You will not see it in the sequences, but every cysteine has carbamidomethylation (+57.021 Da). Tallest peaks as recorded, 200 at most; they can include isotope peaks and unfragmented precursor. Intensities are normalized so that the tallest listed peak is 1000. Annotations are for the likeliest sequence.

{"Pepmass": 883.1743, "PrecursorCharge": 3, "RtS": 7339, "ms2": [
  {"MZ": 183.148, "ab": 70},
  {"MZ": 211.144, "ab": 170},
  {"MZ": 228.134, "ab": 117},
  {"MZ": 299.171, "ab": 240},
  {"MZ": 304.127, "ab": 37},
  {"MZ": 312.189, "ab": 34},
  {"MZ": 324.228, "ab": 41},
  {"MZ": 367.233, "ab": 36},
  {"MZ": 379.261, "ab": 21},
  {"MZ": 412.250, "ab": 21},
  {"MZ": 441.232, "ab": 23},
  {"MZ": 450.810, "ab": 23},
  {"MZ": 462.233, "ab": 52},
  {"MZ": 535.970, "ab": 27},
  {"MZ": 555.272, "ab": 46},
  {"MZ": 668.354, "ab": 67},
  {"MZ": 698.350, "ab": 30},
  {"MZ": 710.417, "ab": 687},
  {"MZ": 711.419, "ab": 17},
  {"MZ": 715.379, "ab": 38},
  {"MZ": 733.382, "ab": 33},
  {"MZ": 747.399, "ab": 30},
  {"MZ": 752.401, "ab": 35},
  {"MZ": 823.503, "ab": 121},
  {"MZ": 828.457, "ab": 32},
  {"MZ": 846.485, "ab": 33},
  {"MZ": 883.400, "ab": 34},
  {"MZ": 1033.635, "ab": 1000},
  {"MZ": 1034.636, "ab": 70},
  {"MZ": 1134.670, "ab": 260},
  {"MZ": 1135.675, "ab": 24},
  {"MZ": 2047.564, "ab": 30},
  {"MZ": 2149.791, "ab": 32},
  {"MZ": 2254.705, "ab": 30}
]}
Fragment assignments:
1033.64,y9
710.42,y6
1134.67,y10
299.17,b3
211.14,int. IP
823.50,y7
228.13,b2
183.15,int. IP-CO
1034.64,y9 isotope
462.23,int. NALY
555.27,int. PTIEN
324.23,int. PLL
715.38,b7-H2O
312.19,int. TIP
733.38,b7
828.46,b8-H2O
1135.68,y10 isotope
441.23,int. PTIE
412.25,b4
711.42,y6 isotope
Ranked matches: {"INALYGTIPTIENLTPLLPPLLDR": "90%"}
Modified residues: none
Formula: C123H203N29O35
Monoisotopic mass: 2646.4996 Da
Intensity explained: 87%
Bonds covered: 8 of 23
Protein: Dynactin subunit (SMACR_01640, A0A8S9A536)
Measured neutral mass: 2646.501 Da

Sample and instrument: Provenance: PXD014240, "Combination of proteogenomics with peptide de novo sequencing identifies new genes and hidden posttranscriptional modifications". The sample is from Sordaria macrospora. The digest was prepared with trypsin.